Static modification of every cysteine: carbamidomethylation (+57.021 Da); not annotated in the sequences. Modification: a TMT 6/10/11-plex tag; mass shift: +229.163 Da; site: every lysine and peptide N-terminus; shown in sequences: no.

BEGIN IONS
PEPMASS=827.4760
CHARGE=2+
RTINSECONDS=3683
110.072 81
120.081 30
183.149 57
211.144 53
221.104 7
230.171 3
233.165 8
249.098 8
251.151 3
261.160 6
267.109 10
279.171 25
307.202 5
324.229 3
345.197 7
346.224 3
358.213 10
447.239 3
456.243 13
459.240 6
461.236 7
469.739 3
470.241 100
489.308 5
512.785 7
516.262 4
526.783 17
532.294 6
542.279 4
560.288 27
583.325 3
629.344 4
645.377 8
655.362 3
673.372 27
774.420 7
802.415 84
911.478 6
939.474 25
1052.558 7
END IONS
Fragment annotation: 279.171 = y2 +FL, 489.308 = y4 +PL, 345.197 = b1 +D, 459.240 = b2 +N, 560.288 = b3 +T, 673.372 = b4 +I, 802.415 = b5 +E, 939.474 = b6 +H, 470.241 = b6²⁺, 1052.558 = b7 +L, 526.783 = b7²⁺, 583.325 = b8²⁺ +L, 261.160 = y2-H2O, 542.279 = b3-H2O, 655.362 = b4-H2O, 461.236 = b6-H2O²⁺, 532.294 = a3, 645.377 = a4, 774.420 = a5, 911.478 = a6, 183.149 = internal LP-CO, 211.144 = internal LP, 249.098 = internal EH-H2O, 251.151 = internal HL, 267.109 = internal EH, 324.229 = internal LLP, 358.213 = internal PLF, 110.072 = imm H, 120.081 = imm F, 230.171 = whole tag
Peptide call: DNTIEHLLPLFL [99%]
Modified residues: only the fixed ones | Formula: C75[13C]4H125N16[15N]O21 | Calculated monoisotopic mass: 1652.9340 Da | Precursor mass error: +2.1 ppm | Intensity explained: 92% | Cleavages seen: 9 of 11 | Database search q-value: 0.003 | Neutral mass: 1652.937 Da | Termini: one end was not made by the enzyme | Order not shown by the fragments: P9-L10, F11-L12

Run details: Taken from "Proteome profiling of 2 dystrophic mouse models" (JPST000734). Source organism: Mus musculus. Conditions of this sample: strain: C57BL/6 background; material: tibialis anterior muscle; health: mixed: healthy and Duchenne muscular dystrophy models; time: 80 weeks of age; multiplexed genotypes: wild type, mdx, mdx52 (3 mice each); fraction: IEF fraction 31. The digesting enzyme was trypsin. Setup: Q Exactive, HCD.